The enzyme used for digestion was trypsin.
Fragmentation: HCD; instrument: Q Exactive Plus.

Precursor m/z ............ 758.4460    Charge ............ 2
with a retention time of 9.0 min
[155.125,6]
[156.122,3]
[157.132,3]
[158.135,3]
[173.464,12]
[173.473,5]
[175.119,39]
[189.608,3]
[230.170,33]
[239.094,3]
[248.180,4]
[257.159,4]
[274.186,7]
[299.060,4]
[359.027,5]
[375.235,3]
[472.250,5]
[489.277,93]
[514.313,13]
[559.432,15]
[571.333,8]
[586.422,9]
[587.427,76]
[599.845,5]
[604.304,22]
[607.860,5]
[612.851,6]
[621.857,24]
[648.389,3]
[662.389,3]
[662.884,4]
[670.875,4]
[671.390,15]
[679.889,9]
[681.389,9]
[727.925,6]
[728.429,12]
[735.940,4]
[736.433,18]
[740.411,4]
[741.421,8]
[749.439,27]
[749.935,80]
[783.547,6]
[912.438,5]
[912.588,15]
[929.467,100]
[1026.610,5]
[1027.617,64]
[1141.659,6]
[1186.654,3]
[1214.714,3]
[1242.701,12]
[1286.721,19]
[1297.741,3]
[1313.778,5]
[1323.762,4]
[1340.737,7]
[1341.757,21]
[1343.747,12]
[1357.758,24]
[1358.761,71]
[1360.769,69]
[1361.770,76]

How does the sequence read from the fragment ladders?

The 2+ precursor at m/z 758.4460 corresponds to a neutral mass of 1514.877 Da.

The y series goes from the C-terminus, and its starting value is water plus a proton (19.018):
y1 175.119: +156.101 = R
y2 274.186: +99.067 = V
y3 375.235: +101.049 = T
y4 489.277: +114.042 = N
y5 604.304: +115.027 = D
y(n) 929.467: +325.163 = an unassigned stretch
The last y ion falls 586.42 short of MH+, which corresponds to K(+229.16) with the terminal +229.16

b series read N-terminus first; origin at a proton (1.007):
b1 587.427: +586.420 = K(+229.16) with the terminal +229.16
b3 783.547: +196.120 = a mass that would fit P + V
b4 912.588: +129.041 = E
b5 1027.617: +115.029 = D
b6 1141.659: +114.042 = N
b7 1242.701: +101.042 = T
How far from the last b ion to MH+ minus water? 255.17 = a mass that would fit R + V

So far the sequence reads [TMT6plex]-K[TMT6plex][gap 196.120]EDNTVR, with masses in place of the unread parts.

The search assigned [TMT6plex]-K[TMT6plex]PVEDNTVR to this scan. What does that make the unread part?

196.120: PV, 196.121 by calculation
Peptide mass: 1514.882 Da (calculated).

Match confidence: secure, 99%
Peak labels: y1 at 175.119, tag ion at 230.170, y2-NH3 at 257.159, y2 at 274.186, y3 at 375.235, y4-NH3 at 472.250, y4 at 489.277, b5++ at 514.313, a1 at 559.432, b6++ at 571.333, b1 at 587.427, y5 at 604.304, b7-H2O++ at 612.851, b7++ at 621.857, b8-H2O++ at 662.389, b8-NH3++ at 662.884, b8++ at 671.390, prec-H2O++ at 749.439, prec-NH3++ at 749.935, b3 at 783.547, y8-NH3 at 912.438, b4 at 912.588, y8 at 929.467, b5 at 1027.617, b6 at 1141.659, a7 at 1214.714, b7 at 1242.701, b8-H2O at 1323.762